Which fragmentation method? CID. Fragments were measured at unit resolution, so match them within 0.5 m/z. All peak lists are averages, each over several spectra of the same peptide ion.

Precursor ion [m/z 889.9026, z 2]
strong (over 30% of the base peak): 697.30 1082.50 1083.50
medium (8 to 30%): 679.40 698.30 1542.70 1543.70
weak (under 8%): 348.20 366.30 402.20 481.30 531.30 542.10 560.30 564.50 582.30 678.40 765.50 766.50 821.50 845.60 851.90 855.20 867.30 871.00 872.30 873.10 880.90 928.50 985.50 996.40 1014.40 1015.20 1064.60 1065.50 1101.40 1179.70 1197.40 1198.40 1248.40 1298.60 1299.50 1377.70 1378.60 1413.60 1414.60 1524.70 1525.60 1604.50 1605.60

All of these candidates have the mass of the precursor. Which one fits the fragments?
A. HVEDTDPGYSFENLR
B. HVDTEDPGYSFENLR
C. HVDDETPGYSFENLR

Option: A; peptide: HVEDTDPGYSFENLR. How many b and y ions match? 22 for A, 18 for B and 16 for C.

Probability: 99%
Assignments:
y4	531.30
y5	678.40
y6	765.50
y9	1082.50
y11	1298.60
y12	1413.60
y13	1542.70
b4	481.30
b5	582.30
b6	697.30
b9	1014.40
y13-18	1524.70
b3-18	348.20
b6-18	679.40
b9-18	996.40
parent-18^2+	880.90
b6 isotope	698.30
y6 isotope	766.50
y9 isotope	1083.50
y11 isotope	1299.50
y12 isotope	1414.60
y13 isotope	1543.70